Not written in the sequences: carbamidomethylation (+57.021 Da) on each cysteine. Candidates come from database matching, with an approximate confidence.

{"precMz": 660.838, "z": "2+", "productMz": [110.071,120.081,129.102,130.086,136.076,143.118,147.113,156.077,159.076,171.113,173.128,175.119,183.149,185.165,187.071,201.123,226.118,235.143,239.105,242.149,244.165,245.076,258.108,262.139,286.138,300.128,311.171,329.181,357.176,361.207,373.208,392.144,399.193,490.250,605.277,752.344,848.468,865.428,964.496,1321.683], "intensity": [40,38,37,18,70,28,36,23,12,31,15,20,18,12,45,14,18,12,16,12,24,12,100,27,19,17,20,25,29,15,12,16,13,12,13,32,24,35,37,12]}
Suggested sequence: ADAVVLFDEVDK, 99%
Modified residues: none
Formula: C59H93N13O21
Theoretical neutral mass: 1319.6609 Da
Intensity explained: 61%
Bonds covered: 10 of 11
Organism: Spodoptera frugiperda
Measured neutral mass: 1319.661 Da
Residues the ladder does not order: A1-D2
Labelled peaks: 120.081: imm(F); 129.102: y1-H2O; 130.086: y1-NH3; 143.118: internal AV-CO; 147.113: y1; 159.076: a2; 171.113: internal AV; 187.071: b2; 245.076: internal DE; 258.108: b3; 262.139: y2; 286.138: internal DAV; 329.181: a4; 357.176: b4; 361.207: y3; 392.144: internal FDE; 490.250: y4; 605.277: y5; 752.344: y6; 865.428: y7; 964.496: y8

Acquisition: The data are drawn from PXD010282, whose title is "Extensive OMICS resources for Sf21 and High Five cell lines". The study's record names Spodoptera frugiperda and Trichoplusia ni. Sample details: strain: Sf21; material: cells; extract: tryptic peptides, high pH reversed-phase prefractionated; method: MaxQuant Andromeda peak list, HCD FTMS. Proteins were subjected to digestion with trypsin. Fragments with a clear isotope pattern were recalculated as singly charged ions.